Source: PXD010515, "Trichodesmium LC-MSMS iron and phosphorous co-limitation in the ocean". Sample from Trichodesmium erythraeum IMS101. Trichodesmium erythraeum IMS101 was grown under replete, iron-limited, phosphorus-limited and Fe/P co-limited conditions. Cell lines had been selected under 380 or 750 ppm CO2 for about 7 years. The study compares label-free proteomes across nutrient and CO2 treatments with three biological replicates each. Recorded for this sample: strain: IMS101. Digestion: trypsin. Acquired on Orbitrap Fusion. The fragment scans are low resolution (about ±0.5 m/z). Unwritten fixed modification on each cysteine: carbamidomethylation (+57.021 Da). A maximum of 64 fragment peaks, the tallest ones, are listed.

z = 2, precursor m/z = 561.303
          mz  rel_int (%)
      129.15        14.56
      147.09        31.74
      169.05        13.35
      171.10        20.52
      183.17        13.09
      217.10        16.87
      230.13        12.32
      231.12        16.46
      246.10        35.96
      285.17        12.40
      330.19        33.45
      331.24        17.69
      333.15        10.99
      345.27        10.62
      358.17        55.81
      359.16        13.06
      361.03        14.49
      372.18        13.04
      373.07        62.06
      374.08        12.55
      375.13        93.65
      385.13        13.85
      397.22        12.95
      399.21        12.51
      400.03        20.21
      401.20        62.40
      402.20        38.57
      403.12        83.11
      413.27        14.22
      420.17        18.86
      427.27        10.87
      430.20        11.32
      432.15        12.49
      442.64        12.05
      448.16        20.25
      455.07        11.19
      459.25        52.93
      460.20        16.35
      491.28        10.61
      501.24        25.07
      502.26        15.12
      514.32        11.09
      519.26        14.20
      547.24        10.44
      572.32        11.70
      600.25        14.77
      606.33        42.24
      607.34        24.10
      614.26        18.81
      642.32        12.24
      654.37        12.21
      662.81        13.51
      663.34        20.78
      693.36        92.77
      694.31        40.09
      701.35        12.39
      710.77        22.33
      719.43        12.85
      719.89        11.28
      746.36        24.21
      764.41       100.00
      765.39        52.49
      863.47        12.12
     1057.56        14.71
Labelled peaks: y1 147.09, y2 246.10, y3 345.27, y5 459.25, y5++ 230.13, y6 606.33, y7 693.36, y8 764.41, y9 863.47, b3 358.17, b6 663.34, y1-H2O 129.15, y8-H2O 746.36, a2 231.12, a3 330.19, a4 401.20, b3 isotope 359.16, y5 isotope 460.20, y7 isotope 694.31, y8 isotope 765.39
Ranked matches:
- [Gln->pyro-Glu]-QFVASFGGVVK, 99%
Molecular formula: C54H80N12O14
Calculated monoisotopic mass: 1120.5917 Da
Bond coverage: 8 of 10
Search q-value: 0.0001
Observed mass: 1120.591 Da
Stretches of unproven order: Q1-F2